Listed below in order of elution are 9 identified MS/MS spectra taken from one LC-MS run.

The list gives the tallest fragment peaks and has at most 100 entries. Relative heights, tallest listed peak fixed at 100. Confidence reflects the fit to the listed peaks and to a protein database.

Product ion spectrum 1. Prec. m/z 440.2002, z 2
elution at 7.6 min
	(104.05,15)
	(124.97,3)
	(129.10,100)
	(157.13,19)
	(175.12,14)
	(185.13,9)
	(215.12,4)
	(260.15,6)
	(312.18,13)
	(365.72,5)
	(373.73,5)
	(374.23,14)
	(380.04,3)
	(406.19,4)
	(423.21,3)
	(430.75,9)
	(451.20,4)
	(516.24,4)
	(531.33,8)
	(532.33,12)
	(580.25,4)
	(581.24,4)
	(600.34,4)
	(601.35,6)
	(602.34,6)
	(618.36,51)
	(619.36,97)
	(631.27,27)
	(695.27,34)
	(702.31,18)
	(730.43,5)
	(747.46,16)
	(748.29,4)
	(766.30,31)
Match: LADEM[Oxidation]ER (near certain, 99%)
Elemental formula: C34H58N10O15S
Precursor neutral mass: 878.386 Da
Ions assigned:
695.27: y5
766.30: y6
631.27: y5-CH4SO
157.13: a2
702.31: y6-CH4SO
104.05: immonium M
175.12: y1
185.13: b2
451.20: y3
516.24: y4-CH4SO
748.29: y6-H2O
580.25: y4

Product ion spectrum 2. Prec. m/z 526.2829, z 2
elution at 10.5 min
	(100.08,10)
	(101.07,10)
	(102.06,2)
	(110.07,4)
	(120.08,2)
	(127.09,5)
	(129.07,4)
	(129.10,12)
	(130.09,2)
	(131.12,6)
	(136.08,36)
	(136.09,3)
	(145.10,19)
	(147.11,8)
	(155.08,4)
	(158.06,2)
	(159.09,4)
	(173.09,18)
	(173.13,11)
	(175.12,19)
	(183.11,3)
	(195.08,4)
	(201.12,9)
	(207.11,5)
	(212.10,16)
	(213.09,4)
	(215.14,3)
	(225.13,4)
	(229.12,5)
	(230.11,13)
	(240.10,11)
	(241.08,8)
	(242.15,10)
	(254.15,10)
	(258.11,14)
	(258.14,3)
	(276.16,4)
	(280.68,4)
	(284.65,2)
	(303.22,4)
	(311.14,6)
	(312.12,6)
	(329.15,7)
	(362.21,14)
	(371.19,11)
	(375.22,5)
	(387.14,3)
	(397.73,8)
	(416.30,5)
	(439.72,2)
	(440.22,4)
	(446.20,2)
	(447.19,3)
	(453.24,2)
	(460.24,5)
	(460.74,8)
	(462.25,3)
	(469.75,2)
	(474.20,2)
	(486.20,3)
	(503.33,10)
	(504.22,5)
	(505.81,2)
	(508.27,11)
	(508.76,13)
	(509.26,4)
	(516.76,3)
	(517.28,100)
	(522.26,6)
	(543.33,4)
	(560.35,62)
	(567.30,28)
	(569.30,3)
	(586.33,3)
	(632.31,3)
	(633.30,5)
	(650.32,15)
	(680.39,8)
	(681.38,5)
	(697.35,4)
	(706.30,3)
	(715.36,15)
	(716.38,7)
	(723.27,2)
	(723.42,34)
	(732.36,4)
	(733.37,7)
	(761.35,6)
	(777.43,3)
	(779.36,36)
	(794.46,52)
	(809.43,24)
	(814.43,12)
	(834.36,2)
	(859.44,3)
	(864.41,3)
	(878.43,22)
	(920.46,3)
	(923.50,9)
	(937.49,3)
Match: QEAYGSLKR (near certain, 99%)
Elemental formula: C45H74N14O15
Precursor neutral mass: 1050.551 Da
Ions assigned:
517.28: precursor-H2O 2+
560.35: y5
794.46: y7
136.08: immonium Y
723.42: y6
175.12: y1
258.11: b2
362.21: y6 2+
230.11: a2
240.10: b2-H2O
173.13: internal SL-CO
503.33: y4
101.07: a1
201.12: internal SL
923.50: y8
241.08: b2-NH3
397.73: y7 2+
329.15: b3
312.12: b3-NH3
311.14: b3-H2O
416.30: y3
543.33: y5-NH3
280.68: y5 2+
303.22: y2
183.11: internal SL-H2O
777.43: y7-NH3
258.14: internal GSL
859.44: b8-H2O
462.25: y8 2+
474.20: b4-H2O
453.24: y8-H2O 2+
102.06: immonium E
Apparently also in the isolation window: ATVEQM[Oxidation]VEK [z=2] - y1 147.11, b2 173.09, y2 276.16, y3 375.22, y4 522.26, y5 650.32, y6 779.36, y7 878.43

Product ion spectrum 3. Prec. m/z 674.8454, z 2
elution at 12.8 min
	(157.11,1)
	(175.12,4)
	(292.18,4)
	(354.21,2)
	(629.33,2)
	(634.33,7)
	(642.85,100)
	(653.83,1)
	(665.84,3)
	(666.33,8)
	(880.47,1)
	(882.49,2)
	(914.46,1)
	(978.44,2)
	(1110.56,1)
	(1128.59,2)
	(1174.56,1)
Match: RYM[Oxidation]PGGVNSPVR (very likely, 90%)
Elemental formula: C57H93N19O17S
Precursor neutral mass: 1347.676 Da
Ions assigned:
642.85: precursor-CH4SO 2+
666.33: precursor-NH3 2+
175.12: y1
292.18: a2
665.84: precursor-H2O 2+
354.21: y3-NH3
1128.59: y11-CH4SO
882.49: y9
978.44: b9
1174.56: b11
157.11: y1-H2O

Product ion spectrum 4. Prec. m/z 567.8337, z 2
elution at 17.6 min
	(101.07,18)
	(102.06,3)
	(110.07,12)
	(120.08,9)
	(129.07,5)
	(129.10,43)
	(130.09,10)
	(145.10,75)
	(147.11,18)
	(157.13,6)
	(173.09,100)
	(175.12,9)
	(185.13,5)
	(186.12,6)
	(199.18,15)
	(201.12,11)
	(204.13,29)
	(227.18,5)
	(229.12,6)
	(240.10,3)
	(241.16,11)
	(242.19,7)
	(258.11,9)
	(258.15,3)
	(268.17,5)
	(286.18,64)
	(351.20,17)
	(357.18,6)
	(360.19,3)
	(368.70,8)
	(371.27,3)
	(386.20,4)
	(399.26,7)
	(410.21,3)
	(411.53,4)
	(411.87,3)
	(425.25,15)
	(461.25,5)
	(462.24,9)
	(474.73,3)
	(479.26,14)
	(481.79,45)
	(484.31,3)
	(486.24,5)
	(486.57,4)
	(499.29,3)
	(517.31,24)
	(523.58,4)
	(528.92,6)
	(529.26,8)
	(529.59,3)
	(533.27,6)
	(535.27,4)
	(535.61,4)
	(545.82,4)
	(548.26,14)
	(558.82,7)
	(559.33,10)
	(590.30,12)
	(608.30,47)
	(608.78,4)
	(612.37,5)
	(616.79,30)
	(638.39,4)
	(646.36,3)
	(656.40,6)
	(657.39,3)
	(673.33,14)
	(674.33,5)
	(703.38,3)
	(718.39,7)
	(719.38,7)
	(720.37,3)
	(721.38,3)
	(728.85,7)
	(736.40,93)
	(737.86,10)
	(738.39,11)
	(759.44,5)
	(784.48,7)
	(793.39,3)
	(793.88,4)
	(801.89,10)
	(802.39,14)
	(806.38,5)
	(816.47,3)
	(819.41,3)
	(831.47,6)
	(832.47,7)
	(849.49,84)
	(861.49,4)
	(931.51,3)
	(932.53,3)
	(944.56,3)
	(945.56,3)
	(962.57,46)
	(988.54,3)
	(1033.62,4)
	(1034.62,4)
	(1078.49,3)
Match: TALLKEQFGK (near certain, 99%)
Elemental formula: C52H87N13O15
Precursor neutral mass: 1133.653 Da
Ions assigned:
173.09: b2
736.40: y6
849.49: y7
145.10: a2
286.18: b3
608.30: y5
962.57: y8
481.79: y8 2+
129.10: y1-H2O
204.13: y2
517.31: y9 2+
147.11: y1
101.07: immonium Q
351.20: y3
199.18: internal LL-CO
425.25: y7 2+
479.26: y4
590.30: y5-H2O
130.09: y1-NH3
120.08: immonium F
258.11: internal EQ
462.24: y4-NH3
368.70: y6 2+
242.19: internal LK
558.82: precursor-H2O 2+
718.39: y6-H2O
399.26: b4
719.38: y6-NH3
656.40: b6
157.13: internal AL-CO
186.12: y2-H2O
533.27: internal KEQF
831.47: y7-H2O
227.18: internal LL
461.25: y4-H2O
268.17: b3-H2O
185.13: internal AL
386.20: internal KEQ
638.39: b6-H2O
258.15: internal KE
945.56: y8-H2O 13C
102.06: immonium E
360.19: y6-NH3 2+
944.56: y8-H2O
371.27: a4
988.54: b9
499.29: internal LKEQ
240.10: internal EQ-H2O
484.31: internal LLKE

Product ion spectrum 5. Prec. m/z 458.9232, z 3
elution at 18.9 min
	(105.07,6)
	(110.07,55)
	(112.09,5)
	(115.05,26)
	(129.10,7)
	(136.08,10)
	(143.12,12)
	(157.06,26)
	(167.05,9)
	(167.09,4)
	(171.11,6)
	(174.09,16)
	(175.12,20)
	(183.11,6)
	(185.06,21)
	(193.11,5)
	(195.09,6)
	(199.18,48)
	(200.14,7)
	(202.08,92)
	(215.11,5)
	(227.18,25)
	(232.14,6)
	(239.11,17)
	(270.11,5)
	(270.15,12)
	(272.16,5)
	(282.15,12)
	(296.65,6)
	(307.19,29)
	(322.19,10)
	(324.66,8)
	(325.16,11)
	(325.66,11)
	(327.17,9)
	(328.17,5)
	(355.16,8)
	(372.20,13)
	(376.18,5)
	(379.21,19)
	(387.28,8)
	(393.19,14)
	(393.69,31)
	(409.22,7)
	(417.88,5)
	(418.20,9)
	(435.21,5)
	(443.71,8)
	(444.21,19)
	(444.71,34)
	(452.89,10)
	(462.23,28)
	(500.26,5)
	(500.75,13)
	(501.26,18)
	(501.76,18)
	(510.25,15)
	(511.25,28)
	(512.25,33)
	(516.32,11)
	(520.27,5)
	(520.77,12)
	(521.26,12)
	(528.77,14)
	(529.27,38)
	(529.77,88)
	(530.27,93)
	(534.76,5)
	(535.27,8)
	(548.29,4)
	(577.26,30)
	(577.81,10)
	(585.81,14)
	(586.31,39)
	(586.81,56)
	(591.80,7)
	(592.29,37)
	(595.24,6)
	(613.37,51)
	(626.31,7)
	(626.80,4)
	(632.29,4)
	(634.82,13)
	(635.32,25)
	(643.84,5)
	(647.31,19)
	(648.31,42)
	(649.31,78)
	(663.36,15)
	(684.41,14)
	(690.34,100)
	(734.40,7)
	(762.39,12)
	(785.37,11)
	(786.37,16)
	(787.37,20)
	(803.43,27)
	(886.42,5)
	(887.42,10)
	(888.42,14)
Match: RSQYGVAPELVR (very likely, 90%)
Elemental formula: C60H99N19O18
Precursor neutral mass: 1373.748 Da
Ions assigned:
613.37: y5
592.29: b5
307.19: y5 2+
175.12: y1
684.41: y6
372.20: b3
762.39: b7
516.32: y4
136.08: immonium Y
535.27: b4
387.28: y3
734.40: a7
296.65: b5 2+
112.09: immonium R-NH3

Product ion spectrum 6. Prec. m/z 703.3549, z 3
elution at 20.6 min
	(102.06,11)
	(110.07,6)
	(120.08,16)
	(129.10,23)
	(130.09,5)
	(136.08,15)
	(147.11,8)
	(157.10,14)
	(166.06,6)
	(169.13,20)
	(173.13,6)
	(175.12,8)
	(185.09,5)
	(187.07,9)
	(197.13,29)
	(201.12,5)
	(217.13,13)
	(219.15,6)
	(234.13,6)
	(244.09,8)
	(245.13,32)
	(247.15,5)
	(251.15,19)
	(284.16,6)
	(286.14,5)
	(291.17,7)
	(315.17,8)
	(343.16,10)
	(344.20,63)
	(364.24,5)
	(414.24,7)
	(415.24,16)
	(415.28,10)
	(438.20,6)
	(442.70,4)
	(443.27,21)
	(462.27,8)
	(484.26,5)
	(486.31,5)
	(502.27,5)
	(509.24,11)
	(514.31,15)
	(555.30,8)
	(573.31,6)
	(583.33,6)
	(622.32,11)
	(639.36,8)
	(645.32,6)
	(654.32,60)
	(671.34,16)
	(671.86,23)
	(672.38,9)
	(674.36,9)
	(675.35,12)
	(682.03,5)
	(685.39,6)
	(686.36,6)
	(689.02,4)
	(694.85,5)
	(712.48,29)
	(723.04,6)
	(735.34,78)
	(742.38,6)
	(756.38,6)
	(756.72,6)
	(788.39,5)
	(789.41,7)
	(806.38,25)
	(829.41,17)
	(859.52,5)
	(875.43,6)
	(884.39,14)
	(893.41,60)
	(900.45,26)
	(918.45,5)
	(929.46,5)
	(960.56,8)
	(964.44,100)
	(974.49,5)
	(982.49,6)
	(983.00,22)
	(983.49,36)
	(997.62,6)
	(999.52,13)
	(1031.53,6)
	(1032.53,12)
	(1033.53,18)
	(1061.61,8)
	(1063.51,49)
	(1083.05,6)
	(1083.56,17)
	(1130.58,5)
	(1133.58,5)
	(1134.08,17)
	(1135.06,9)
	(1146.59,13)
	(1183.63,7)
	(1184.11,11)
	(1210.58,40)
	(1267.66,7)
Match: LHLDEM[Oxidation]EYTTM[Oxidation]PQVLKK (very likely, 90%)
Elemental formula: C92H150N22O30S2
Precursor neutral mass: 2107.043 Da
Ions assigned:
712.48: y6
129.10: y1-H2O
251.15: b2
136.08: immonium Y
884.39: b7
102.06: immonium E
1061.61: y9
960.56: y8
147.11: y1
110.07: immonium H
997.62: y9-CH4SO
364.24: b3
859.52: y7
929.46: y15 2+
130.09: y1-NH3
682.03: precursor-CH4SO 3+
442.70: b7 2+
Apparently also in the isolation window: VPFVASAPEAM[Oxidation]SGK [z=2] - b2 197.13, y3 291.17, b3 344.20, y4 438.20, b4 443.27, y5 509.24, b5 514.31, b7 672.38, y7 735.34, y8 806.38, y9 893.41, y10 964.44, y11 1063.51, y12 1210.58

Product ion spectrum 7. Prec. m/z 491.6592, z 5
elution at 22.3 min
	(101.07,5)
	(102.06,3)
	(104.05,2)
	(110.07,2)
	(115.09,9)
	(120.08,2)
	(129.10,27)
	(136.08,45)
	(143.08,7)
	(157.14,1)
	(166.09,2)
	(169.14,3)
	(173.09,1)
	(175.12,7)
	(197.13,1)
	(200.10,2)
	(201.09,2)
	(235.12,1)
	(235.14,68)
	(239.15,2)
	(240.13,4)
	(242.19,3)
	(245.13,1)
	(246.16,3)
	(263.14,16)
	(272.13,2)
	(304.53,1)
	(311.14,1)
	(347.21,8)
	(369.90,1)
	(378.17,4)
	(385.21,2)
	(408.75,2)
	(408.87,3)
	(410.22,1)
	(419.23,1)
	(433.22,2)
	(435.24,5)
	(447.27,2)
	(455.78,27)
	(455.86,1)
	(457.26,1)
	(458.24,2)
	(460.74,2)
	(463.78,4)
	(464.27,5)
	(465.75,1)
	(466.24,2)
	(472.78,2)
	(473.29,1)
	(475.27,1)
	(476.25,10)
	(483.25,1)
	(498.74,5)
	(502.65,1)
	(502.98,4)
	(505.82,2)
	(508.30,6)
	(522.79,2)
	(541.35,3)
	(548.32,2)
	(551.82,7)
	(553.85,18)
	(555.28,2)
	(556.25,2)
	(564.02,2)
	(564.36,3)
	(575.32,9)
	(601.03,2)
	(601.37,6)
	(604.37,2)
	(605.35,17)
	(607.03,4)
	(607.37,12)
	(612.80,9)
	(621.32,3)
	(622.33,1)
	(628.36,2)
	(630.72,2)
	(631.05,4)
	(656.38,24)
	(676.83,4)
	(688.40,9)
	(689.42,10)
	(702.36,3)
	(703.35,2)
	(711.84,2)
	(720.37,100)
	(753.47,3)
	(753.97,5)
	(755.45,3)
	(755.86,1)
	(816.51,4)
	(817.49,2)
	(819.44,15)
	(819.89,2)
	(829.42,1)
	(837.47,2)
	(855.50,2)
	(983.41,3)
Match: LKAYDHHMLDQSAQKIVETAR (near certain, 99%)
Elemental formula: C106H172N32O33S
Precursor neutral mass: 2453.260 Da
Ions assigned:
136.08: immonium Y
476.25: y4
575.32: y5
688.40: y6
612.80: b10 2+
347.21: y3
551.82: y10 2+
175.12: y1
508.30: y9 2+
101.07: immonium Q
498.74: b8 2+
464.27: y8-NH3 2+
463.78: y8-H2O 2+
676.83: b11 2+
816.51: y7
102.06: immonium E
408.87: b10 3+
242.19: b2
246.16: y2
472.78: y8 2+
433.22: b7 2+
110.07: immonium H
408.75: y7 2+
819.89: b14 2+
104.05: immonium M
555.28: b9 2+
711.84: b12-NH3 2+
458.24: y4-H2O
755.86: b13 2+

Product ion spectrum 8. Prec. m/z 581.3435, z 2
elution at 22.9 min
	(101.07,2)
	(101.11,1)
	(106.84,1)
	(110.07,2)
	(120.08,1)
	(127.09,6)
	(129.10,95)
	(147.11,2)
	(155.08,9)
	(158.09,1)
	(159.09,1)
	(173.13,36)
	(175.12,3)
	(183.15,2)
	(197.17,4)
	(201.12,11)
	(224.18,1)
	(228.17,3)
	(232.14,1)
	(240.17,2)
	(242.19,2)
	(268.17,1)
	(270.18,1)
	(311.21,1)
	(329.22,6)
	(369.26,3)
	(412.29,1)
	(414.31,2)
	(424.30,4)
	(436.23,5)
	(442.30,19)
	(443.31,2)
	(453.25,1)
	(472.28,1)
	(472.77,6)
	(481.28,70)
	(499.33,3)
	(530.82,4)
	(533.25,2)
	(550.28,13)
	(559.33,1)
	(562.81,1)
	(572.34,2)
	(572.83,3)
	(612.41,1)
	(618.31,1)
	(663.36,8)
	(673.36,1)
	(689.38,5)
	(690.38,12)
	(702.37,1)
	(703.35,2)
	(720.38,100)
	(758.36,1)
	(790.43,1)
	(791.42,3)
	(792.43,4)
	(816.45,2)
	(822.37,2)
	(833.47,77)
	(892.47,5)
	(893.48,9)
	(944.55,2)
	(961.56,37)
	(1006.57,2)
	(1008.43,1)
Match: TVKIGINGFGR (near certain, 99%)
Elemental formula: C52H88N16O14
Precursor neutral mass: 1160.672 Da
Ions assigned:
720.38: y7
833.47: y8
481.28: y9 2+
961.56: y9
173.13: a2
442.30: b4
550.28: y5
201.12: b2
663.36: y6
472.77: y9-NH3 2+
329.22: b3
436.23: y4
530.82: y10 2+
424.30: b4-H2O
228.17: internal VK
175.12: y1
499.33: b5
572.83: precursor-NH3 2+
703.35: y7-NH3
572.34: precursor-H2O 2+
242.19: internal KI
816.45: y8-NH3
414.31: a4
533.25: y5-NH3
412.29: internal KIGI
101.11: immonium K
120.08: immonium F
612.41: b6
232.14: y2
311.21: b3-H2O
158.09: y1-NH3

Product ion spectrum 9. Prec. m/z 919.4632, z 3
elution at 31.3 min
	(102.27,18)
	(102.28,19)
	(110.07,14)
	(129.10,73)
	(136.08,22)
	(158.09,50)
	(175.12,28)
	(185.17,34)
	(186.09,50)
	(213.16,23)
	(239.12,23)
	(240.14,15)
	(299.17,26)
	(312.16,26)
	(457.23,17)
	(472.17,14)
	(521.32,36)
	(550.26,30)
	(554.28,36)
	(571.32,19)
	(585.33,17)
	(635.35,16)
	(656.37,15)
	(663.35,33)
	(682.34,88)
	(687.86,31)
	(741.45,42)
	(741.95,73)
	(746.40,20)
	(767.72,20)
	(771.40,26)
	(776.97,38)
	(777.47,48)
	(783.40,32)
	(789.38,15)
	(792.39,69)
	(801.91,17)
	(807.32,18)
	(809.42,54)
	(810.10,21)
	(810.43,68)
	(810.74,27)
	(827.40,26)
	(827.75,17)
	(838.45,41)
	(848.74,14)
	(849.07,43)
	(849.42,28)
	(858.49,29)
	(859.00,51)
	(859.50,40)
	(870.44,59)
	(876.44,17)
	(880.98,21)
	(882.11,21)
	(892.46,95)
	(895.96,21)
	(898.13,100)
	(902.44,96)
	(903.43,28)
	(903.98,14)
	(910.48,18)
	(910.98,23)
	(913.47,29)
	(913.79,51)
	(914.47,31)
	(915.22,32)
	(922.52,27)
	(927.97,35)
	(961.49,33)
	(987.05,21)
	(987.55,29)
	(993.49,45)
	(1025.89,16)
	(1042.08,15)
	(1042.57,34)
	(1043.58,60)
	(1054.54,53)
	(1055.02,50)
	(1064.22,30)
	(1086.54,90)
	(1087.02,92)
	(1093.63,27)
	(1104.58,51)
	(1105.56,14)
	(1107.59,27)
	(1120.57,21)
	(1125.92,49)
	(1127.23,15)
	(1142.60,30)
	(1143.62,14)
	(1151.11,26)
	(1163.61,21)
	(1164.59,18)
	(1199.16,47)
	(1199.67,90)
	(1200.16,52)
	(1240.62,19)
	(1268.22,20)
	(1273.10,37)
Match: IVDEKWMDHLDAM[Oxidation]DQLREGIGLR (very likely, 90%)
Elemental formula: C118H190N34O38S2
Precursor neutral mass: 2755.368 Da
Ions assigned:
898.13: precursor-CH4SO 3+
902.44: b7
870.44: y15 2+
158.09: y1-NH3
993.49: y17 2+
838.45: y15-CH4SO 2+
521.32: y9 2+
927.97: y16 2+
185.17: a2
961.49: y17-CH4SO 2+
687.86: y12 2+
175.12: y1
771.40: b6
213.16: b2
895.96: y16-CH4SO 2+
801.91: y14 2+
585.33: b5
457.23: b4
110.07: immonium H
848.74: y21 3+

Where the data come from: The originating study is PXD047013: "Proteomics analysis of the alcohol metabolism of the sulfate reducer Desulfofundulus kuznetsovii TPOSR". This sample is of Desulfofundulus sp. TPOSR origin. Cleavage enzyme: trypsin. The fragmentation method was HCD, and the measurements were made on Orbitrap Exploris 480.